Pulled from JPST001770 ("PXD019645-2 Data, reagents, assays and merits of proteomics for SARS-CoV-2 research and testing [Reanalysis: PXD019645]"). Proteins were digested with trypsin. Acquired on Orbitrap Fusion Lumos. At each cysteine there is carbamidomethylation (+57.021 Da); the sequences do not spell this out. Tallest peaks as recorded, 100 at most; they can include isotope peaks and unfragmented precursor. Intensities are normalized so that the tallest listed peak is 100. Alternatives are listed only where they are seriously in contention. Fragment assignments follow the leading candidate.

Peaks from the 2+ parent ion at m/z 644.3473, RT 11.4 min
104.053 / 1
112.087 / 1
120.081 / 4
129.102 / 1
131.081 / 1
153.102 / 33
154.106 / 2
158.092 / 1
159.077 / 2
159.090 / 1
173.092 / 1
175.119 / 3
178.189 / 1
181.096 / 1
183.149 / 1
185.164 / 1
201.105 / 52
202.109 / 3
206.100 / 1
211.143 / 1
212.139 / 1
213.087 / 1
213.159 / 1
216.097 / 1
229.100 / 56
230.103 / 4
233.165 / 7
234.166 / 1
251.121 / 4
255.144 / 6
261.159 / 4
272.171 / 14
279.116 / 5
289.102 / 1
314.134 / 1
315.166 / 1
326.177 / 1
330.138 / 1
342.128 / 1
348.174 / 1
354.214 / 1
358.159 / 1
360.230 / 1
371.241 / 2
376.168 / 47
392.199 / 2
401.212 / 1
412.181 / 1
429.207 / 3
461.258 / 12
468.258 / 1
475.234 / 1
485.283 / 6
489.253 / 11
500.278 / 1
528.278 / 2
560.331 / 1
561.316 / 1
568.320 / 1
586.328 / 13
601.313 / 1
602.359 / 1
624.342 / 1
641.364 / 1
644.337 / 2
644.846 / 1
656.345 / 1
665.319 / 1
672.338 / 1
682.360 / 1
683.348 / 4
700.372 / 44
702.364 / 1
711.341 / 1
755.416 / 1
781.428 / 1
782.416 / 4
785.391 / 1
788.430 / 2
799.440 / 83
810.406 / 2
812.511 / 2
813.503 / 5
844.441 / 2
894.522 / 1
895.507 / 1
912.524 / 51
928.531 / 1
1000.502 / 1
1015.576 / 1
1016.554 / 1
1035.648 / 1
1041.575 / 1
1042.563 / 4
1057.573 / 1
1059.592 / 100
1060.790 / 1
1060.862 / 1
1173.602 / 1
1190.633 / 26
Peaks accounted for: y(1) = 175.119 | y(2) = 272.171 | y(3) = 371.241 | y(4) = 485.283 | y(5) = 586.328 | y(6) = 700.372 | y(7) = 799.440 | y(8) = 912.524 | y(9) = 1059.592 | y(10) = 1190.633 | b(2) = 229.100 | b(3) = 376.168 | b(4) = 489.253 | b(6) = 702.364 | y(1)-NH3 = 158.092 | y(2)-NH3 = 255.144 | y(3)-NH3 = 354.214 | y(4)-NH3 = 468.258 | y(5)-H2O = 568.320 | y(6)-H2O = 682.360 | y(6)-NH3 = 683.348 | y(7)-H2O = 781.428 | y(7)-NH3 = 782.416 | y(8)-H2O = 894.522 | y(9)-H2O = 1041.575 | y(9)-NH3 = 1042.563 | y(10)-NH3 = 1173.602 | b(3)-H2O = 358.159 | a(2) = 201.105 | a(3) = 348.174 | a(4) = 461.258 | internal IV-CO = 185.164 | internal IV = 213.159 | internal NT = 216.097 | internal FI-CO = 233.165 | internal MF-CO = 251.121 | internal FI = 261.159 | internal MF = 279.116 | internal VNT = 315.166 | internal NTN = 330.138 | internal FIV = 360.230 | internal MFI = 392.199 | internal VNTN = 429.207 | immonium M = 104.053 | immonium R-NH3 = 112.087 | immonium F = 120.081 | a(2)+i = 202.109 | b(2)+i = 230.103 | internal FI-CO+i = 234.166
Proposed sequence: PMFIVNTNVPR (very high, 99%)
Mods: none | Theoretical neutral mass: 1286.6805 Da | Explained intensity: 88% | Order not fixed by the main ion series: none